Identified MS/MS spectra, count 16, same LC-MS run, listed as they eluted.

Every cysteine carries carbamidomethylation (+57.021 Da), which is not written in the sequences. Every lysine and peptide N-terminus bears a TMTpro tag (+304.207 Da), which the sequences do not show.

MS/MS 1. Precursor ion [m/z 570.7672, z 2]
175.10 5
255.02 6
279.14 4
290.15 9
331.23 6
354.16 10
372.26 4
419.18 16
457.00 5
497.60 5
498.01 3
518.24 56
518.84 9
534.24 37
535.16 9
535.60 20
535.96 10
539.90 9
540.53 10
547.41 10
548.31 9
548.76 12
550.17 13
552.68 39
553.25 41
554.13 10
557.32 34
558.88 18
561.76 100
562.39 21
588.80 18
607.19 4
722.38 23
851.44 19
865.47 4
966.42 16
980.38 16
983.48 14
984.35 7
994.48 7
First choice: ACADEDR
Reliability: 99%
Elemental formula: C38[13C]7H74N12[15N]2O18S
Backbone bonds with an ion: 4 of 6
Matched peaks: y1 (175.10); y2 (290.15); y3 (419.18); b2-18 (518.24); y4 (534.24); y4 isotope (535.16); prec-18^2 (561.76); b3 (607.19); b4 (722.38); b5 (851.44); b6 (966.42)

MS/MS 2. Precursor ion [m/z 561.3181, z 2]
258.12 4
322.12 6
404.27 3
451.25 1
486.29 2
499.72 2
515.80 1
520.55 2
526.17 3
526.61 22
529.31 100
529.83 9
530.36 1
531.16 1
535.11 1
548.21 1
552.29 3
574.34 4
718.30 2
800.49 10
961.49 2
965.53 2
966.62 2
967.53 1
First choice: VAVPEM(+15.99)R
Reliability: 90%
Elemental formula: C42[13C]7H85N11[15N]2O14S
Backbone bonds with an ion: 3 of 6
Matched peaks: y2 (322.12); b1 (404.27); prec-18^2 (552.29); b3 (574.34); b5 (800.49)

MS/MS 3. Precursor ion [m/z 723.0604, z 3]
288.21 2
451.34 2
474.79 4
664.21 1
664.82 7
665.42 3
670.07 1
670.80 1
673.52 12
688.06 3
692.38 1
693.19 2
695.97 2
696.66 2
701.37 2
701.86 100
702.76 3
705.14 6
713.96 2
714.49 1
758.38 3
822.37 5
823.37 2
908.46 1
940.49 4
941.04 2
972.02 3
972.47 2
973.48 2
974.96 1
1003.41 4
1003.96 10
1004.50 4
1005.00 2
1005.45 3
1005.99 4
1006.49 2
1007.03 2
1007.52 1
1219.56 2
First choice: M(+15.99)SAPDQGPDKVELR
Reliability: 90%
Elemental formula: C80[13C]14H157N21[15N]4O30S
Backbone bonds with an ion: 3 of 13
Matched peaks: y5^2 (474.79); y9^2 (673.52); b5 (822.37); b5 isotope (823.37); b12^2 (940.49); b9 (1219.56)

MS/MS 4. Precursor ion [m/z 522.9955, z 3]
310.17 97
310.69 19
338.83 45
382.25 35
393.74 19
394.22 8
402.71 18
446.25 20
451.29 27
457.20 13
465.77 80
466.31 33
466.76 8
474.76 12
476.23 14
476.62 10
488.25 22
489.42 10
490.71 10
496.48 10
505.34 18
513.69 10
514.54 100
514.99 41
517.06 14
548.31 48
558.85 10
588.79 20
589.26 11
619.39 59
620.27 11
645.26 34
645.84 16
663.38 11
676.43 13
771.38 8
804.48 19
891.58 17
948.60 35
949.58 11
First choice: VVTTVSGPAK
Reliability: 90%
Elemental formula: C58[13C]14H125N13[15N]4O20
Backbone bonds with an ion: 4 of 9
Matched peaks: y3^2 (310.17); y4^2 (338.83); y5^2 (382.25); b5-18^2 (393.74); b5^2 (402.71); b6^2 (446.25); y1 (451.29); b7-18^2 (465.77); b7^2 (474.76); y2-17 (505.34); b8-18^2 (514.54); prec-18^3 (517.06); b9^2 (558.85); y3 (619.39); y3 isotope (620.27); y4 (676.43); b5 (804.48); b6 (891.58); b7 (948.60); b7 isotope (949.58)

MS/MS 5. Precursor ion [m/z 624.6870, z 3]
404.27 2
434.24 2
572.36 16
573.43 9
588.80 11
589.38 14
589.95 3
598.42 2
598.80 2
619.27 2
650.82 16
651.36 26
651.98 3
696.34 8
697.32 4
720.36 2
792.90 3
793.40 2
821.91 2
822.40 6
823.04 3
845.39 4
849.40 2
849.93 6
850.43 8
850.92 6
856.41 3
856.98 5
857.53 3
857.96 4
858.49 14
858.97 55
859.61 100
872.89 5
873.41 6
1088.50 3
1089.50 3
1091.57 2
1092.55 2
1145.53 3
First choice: EFDKGDLNGLR
Reliability: 90%
Elemental formula: C70[13C]14H136N18[15N]4O25
Backbone bonds with an ion: 5 of 10
Matched peaks: b1 (434.24); y5 (572.36); y8^2 (588.80); b6^2 (650.82); b3 (696.34); b3 isotope (697.32); b9^2 (792.90); b10^2 (849.40)

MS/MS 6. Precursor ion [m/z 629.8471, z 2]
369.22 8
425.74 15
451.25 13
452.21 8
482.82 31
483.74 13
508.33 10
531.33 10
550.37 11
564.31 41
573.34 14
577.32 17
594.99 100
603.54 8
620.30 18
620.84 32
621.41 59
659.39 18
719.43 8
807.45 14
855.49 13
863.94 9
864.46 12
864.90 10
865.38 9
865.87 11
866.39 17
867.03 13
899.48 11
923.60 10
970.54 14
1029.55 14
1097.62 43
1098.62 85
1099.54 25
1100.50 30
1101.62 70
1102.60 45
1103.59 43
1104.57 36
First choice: FSFNVAGGR
Reliability: 90%
Elemental formula: C51[13C]7H88N14[15N]2O15
Backbone bonds with an ion: 4 of 8
Matched peaks: y6 (573.34); prec-18^2 (620.84); y8 (807.45); b5 (899.48); b6 (970.54)

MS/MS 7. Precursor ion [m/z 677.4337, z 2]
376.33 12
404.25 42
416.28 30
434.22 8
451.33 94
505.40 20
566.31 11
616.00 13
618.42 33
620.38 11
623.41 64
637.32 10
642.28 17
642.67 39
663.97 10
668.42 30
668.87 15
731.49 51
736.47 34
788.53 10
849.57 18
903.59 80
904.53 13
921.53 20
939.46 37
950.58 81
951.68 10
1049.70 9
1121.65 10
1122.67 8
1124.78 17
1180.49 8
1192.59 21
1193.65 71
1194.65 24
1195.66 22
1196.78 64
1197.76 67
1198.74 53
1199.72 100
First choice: VTLLGDK
Reliability: 99%
Elemental formula: C49[13C]14H110N10[15N]4O17
Backbone bonds with an ion: 6 of 6
Matched peaks: a1 (376.33); b1 (404.25); y1-17 (434.22); y1 (451.33); b2 (505.40); y2 (566.31); b3 (618.42); y3 (623.41); prec-18^2 (668.42); b4 (731.49); y4 (736.47); b5 (788.53); y5 (849.57); b6 (903.59); b6 isotope (904.53); y6 (950.58); y6 isotope (951.68)

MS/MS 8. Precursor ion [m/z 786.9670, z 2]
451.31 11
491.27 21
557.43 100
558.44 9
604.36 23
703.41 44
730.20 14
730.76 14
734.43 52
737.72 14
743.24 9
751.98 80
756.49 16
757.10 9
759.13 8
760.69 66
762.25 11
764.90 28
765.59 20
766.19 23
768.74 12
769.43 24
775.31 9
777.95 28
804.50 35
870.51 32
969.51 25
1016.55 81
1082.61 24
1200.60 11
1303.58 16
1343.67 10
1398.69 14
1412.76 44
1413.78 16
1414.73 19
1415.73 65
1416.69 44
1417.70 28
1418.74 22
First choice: GELVTPDALVVR
Reliability: 99%
Elemental formula: C64[13C]7H122N16[15N]2O21
Backbone bonds with an ion: 7 of 11
Matched peaks: b2 (491.27); y5 (557.43); y5 isotope (558.44); b3 (604.36); b4 (703.41); y7 (769.43); prec-18^2 (777.95); b5 (804.50); y8 (870.51); y9 (969.51); b7 (1016.55); y10 (1082.61); b9 (1200.60); b11 (1398.69)

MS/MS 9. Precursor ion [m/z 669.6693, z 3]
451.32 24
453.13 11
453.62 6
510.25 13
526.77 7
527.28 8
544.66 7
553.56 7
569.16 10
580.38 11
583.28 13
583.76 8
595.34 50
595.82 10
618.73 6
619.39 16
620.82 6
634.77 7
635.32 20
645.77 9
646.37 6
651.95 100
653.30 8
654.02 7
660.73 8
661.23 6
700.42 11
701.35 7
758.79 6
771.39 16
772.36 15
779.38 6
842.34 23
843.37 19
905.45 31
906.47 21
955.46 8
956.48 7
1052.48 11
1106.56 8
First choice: DLDDAAFLAAMEQHR
Reliability: 90%
Elemental formula: C80[13C]7H136N22[15N]2O28S
Backbone bonds with an ion: 6 of 14
Matched peaks: b7^2 (526.77); y4 (569.16); b8^2 (583.28); b9^2 (618.73); y5 (700.42); y6 (771.39); y7 (842.34); b6 (905.45); b6 isotope (906.47); y8 (955.46); b7 (1052.48)

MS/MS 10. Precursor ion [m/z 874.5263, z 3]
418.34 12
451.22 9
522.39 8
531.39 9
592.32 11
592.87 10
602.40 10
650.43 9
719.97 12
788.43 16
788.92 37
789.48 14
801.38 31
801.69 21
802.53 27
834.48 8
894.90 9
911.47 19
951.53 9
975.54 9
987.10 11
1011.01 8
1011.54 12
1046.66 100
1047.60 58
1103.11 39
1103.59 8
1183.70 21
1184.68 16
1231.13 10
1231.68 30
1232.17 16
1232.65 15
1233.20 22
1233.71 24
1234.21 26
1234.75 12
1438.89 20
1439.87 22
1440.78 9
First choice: ILAAGAPLSLQVHPDLAQAK
Reliability: 90%
Lower-ranked matches: LLAAGAPLSLQVHPDLAQAK (5%)
The sequence fits with Ile and with Leu.
Elemental formula: C107[13C]14H203N27[15N]4O32
Backbone bonds with an ion: 13 of 19
Matched peaks (top candidate): b1 (418.34); y1 (451.22); y2 (522.39); b2 (531.39); y8^2 (592.32); b3 (602.40); y3 (650.43); b12^2 (719.97); b13^2 (788.92); b6 (801.38); y5 (834.48); b15^2 (894.90); y14^2 (911.47); b16^2 (951.53); y16^2 (975.54); y17^2 (1011.01); b8 (1011.54); y7 (1046.66); y7 isotope (1047.60); y19^2 (1103.11); y8 (1183.70); y8 isotope (1184.68); b12 (1438.89); b12 isotope (1439.87)

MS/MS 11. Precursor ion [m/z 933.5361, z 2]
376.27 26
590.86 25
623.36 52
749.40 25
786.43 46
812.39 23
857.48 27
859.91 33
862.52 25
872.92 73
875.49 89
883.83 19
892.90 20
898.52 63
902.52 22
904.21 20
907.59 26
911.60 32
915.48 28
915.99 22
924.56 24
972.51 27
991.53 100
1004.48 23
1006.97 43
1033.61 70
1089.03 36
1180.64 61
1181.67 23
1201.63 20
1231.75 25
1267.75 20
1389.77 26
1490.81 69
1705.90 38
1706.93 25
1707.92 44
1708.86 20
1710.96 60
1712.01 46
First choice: ATSANLEPLLLTYR
Reliability: 99%
Elemental formula: C78[13C]7H141N19[15N]2O25
Backbone bonds with an ion: 7 of 13
Matched peaks: b1 (376.27); b5 (749.40); y7-18 (857.48); b6 (862.52); y7 (875.49); prec-18^2 (924.56); b7 (991.53); y8 (1004.48); b9 (1201.63); y10 (1231.75); y12 (1389.77); y13 (1490.81)

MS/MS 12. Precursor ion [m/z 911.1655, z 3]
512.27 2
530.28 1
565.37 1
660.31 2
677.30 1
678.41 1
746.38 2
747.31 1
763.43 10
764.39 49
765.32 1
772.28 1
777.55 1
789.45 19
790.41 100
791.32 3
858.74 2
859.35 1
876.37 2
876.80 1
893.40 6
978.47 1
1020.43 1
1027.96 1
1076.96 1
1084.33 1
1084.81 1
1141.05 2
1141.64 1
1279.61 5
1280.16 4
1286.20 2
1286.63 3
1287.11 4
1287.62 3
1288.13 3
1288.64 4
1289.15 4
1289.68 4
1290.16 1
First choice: FLLVGTMNPEEGELRPQLLDR
Reliability: 90%
Elemental formula: C115[13C]7H200N30[15N]2O36S
Backbone bonds with an ion: 1 of 20
Matched peaks: b20^2 (1279.61)

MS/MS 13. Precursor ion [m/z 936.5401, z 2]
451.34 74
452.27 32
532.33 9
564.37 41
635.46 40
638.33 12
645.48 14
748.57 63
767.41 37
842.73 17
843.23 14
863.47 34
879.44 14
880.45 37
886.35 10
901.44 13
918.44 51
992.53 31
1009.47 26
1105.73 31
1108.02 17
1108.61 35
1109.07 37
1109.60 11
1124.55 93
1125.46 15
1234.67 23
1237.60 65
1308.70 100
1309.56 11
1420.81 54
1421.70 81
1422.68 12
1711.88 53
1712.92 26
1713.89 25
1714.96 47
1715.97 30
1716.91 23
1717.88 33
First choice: FWELEDLAIK
Reliability: 99%
Elemental formula: C77[13C]14H140N14[15N]4O23
Backbone bonds with an ion: 9 of 9
Matched peaks: y1 (451.34); y2 (564.37); y3 (635.46); b2 (638.33); y4 (748.57); b3 (767.41); y5 (863.47); b4 (880.45); y6 (992.53); b5 (1009.47); y7 (1105.73); b6 (1124.55); b6 isotope (1125.46); y8 (1234.67); b7 (1237.60); b8 (1308.70); b8 isotope (1309.56); y9 (1420.81); b9 (1421.70); b9 isotope (1422.68)

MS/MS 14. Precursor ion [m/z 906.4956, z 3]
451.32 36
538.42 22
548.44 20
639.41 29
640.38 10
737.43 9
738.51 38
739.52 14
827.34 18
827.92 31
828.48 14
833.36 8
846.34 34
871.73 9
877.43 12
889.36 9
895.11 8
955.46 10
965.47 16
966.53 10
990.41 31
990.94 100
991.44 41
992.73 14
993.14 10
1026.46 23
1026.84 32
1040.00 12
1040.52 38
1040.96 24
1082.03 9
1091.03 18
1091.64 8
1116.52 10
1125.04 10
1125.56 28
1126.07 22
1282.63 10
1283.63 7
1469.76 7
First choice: GVEFPDFWSVNAVNIVTSK
Reliability: 90%
Elemental formula: C114[13C]14H195N25[15N]4O35
Backbone bonds with an ion: 8 of 18
Matched peaks: y1 (451.32); y2 (538.42); y3 (639.41); y3 isotope (640.38); b4 (737.43); y4 (738.51); y4 isotope (739.52); b12^2 (827.34); b13^2 (877.43); y6 (965.47); y6 isotope (966.53); b15^2 (990.41); y15^2 (991.44); b16^2 (1040.52); b17-18^2 or b17-17^2 (1082.03); b17^2 (1091.03); b18-18^2 (1125.04); b8 (1282.63); b8 isotope (1283.63)

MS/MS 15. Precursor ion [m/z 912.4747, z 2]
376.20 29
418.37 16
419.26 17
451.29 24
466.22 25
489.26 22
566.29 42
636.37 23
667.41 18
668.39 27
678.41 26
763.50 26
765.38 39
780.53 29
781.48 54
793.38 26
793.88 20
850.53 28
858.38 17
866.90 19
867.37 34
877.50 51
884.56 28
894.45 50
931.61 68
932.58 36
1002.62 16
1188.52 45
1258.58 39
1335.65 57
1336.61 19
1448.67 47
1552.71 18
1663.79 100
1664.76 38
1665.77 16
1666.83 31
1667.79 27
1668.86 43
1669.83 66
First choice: ALFGSWYEFFPR
Reliability: 99%
Elemental formula: C85[13C]7H123N17[15N]2O20
Backbone bonds with an ion: 8 of 11
Matched peaks: b1 (376.20); y3 (419.26); b2 (489.26); y4 (566.29); b3 (636.37); y10^2 (668.39); b5 (780.53); y6 (858.38); y9 (1188.52); b8 (1258.58); y10 (1335.65); y10 isotope (1336.61); y11 (1448.67); b10 (1552.71)

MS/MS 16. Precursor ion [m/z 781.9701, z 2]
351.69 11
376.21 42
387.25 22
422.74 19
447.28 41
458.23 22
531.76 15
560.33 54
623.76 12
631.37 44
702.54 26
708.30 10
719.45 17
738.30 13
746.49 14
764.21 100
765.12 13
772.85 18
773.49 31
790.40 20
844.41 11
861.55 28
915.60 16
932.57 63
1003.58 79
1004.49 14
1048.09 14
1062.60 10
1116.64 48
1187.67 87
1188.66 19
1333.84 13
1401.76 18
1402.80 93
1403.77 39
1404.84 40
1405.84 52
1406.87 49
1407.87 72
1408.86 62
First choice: AALAAAAAFLAAAR
Reliability: 99%
Elemental formula: C65[13C]7H120N18[15N]2O18
Backbone bonds with an ion: 9 of 13
Matched peaks: b1 (376.21); b2 (447.28); b3 (560.33); b4 (631.37); b5 (702.54); y7 (719.45); prec-18^2 (772.85); y8 (790.40); y9-17 or b7 (844.41); y9 (861.55); b8 (915.60); y10 (932.57); y11 (1003.58); y11 isotope (1004.49); b9 (1062.60); y12 (1116.64); y13 (1187.67); y13 isotope (1188.66)

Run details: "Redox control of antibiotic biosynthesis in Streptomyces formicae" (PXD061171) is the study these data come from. The origin of the sample is Streptomyces formicae. Conditions of this sample: material: whole-cell biomass; medium: SFM agar; time: 5 days growth. Protease: trypsin. Instrument and fragmentation method: Orbitrap Eclipse, CID. Low-resolution MS/MS; allow 0.5 m/z on fragment masses.